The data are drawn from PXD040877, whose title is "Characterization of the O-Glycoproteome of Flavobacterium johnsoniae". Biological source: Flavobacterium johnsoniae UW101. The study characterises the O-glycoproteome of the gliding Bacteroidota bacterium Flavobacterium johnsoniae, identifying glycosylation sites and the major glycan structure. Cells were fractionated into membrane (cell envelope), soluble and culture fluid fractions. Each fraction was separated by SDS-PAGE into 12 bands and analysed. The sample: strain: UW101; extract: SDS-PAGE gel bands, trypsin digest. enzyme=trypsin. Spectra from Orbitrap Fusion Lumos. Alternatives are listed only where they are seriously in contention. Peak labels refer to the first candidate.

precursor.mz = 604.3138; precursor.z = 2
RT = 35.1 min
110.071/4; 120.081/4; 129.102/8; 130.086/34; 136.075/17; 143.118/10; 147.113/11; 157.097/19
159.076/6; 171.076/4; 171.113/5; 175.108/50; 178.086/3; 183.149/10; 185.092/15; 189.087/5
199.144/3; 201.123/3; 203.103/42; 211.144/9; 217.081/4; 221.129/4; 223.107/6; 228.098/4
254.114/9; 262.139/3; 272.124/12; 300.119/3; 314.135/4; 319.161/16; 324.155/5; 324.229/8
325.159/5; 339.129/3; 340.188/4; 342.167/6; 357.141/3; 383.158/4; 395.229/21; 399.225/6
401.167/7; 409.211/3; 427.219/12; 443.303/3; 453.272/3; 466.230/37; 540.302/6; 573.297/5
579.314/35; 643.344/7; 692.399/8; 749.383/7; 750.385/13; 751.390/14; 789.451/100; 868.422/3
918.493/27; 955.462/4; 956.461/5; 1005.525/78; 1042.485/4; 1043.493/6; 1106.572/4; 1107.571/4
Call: none found
Measured neutral mass: 1206.613 Da